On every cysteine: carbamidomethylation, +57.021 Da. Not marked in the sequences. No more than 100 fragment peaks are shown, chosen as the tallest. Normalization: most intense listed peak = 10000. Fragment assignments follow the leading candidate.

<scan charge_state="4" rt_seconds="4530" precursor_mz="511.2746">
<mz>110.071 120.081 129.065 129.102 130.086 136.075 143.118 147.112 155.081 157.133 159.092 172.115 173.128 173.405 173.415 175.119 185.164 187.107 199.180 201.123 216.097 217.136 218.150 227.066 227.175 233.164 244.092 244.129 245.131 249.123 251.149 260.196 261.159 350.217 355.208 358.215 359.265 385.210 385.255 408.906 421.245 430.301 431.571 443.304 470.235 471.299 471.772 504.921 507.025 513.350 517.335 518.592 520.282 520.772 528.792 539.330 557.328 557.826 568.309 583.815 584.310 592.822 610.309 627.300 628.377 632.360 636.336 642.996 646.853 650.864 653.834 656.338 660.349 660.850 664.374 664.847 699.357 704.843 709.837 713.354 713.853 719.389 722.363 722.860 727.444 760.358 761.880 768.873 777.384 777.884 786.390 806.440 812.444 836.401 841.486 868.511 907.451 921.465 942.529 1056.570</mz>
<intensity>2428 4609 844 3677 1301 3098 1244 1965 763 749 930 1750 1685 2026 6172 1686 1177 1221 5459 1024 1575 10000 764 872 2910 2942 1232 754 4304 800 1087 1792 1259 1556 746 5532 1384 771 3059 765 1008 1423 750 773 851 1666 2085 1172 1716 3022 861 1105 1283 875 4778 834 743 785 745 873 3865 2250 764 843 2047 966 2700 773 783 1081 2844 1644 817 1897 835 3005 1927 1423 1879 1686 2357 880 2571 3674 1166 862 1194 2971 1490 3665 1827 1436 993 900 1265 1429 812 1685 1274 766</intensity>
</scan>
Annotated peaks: 175.119 (y1), 199.180 (IL-CO internal), 216.097 (SQ internal), 217.136 (a2), 227.175 (IL internal), 244.092 (QD internal), 244.129 (DK internal), 245.131 (b2), 358.215 (b3), 385.255 (y3), 421.245 (y7(2+)), 443.304 (a4), 471.299 (b4), 471.772 (y8(2+)), 513.350 (y4), 520.282 (y9-NH3(2+)), 528.792 (y9(2+)), 583.815 (y10-H2O(2+)), 584.310 (y10-NH3(2+)), 592.822 (y10(2+)), 628.377 (y5), 636.336 (y11(2+)), 656.338 (y12-NH3(2+)), 664.847 (y12(2+)), 713.354 (y13-H2O(2+)), 713.853 (y13-NH3(2+)), 722.363 (y13(2+)), 722.860 (y13(2+)+i), 727.444 (y6), 777.384 (y14-H2O(2+)), 777.884 (y14-NH3(2+)), 786.390 (y14(2+)), 841.486 (y7), 942.529 (y8), 1056.570 (y9)
Best match: MILIQDGSQNTNVDKPLR
Conf.: 99%
Mods: none | Theoretical neutral mass: 2041.0626 Da | Cleavages seen: 15 of 17 | Order taken from the database: M1-I2, P16-L17
Further peaks fit a co-eluting peptide: VIHLSNLPHSGYSDSAVLK/4 at m/z 510.03, with 147.112 (y1), 260.196 (y2), 350.217 (b3), 359.265 (y3), 430.301 (y4), 517.335 (y5), 632.360 (y6), 664.374 (b6), 719.389 (y7)

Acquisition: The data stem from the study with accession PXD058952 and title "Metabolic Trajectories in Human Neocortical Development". Taxon: Homo sapiens. The protease here was trypsin. Run on Orbitrap Fusion, fragmented with HCD.